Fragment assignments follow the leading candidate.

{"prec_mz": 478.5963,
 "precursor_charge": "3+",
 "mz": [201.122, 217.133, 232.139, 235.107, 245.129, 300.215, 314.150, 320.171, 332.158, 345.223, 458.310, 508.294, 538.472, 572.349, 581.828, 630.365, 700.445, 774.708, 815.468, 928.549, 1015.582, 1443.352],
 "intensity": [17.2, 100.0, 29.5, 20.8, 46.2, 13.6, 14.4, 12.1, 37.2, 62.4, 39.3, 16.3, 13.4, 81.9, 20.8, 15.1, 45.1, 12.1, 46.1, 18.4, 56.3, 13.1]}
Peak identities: 232.139 = y2 +GR; 345.223 = y3 +L; 458.310 = y4 +L; 572.349 = y5 +N; 700.445 = y6 +K; 815.468 = y7 +D; 928.549 = y8 +I; 1015.582 = y9 +S; 508.294 = y9++; 581.828 = y10++ +F; 630.365 = y11++ +P; 201.122 = internal SI; 217.133 = internal PF-CO; 235.107 = internal FS; 245.129 = internal PF; 314.150 = internal SPF-H2O; 332.158 = internal SPF
Candidates:
1. SSPFSIDKNLLGR	almost certain, 99%
Molecular formula: C63H104N18O20
Calculated mass: 1432.7674 Da
Mass error: -0.2 ppm
Explained intensity: 91%
Bonds covered: 10 of 12
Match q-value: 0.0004
Protein match: Argininosuccinate synthase (argG, B1XN65)
Measured neutral mass: 1432.767 Da

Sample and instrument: Species listed for the study: Synechococcus sp. and Picosynechococcus sp. PCC 7002. The sample: strain: PCC 7002; material: cells; medium: A+ medium, 37 °C, continuous light; treatment: biotin-phenol 2.5 mM 30 min then H2O2 10 mM 1 min (APEX2 labelling); extract: streptavidin enrichment of biotinylated proteins, on-bead trypsin digest. Proteolytic enzyme: trypsin. Instrument used: Q Exactive HF-X. Fragment peaks have been charge-reduced to 1+ wherever their charge could be determined.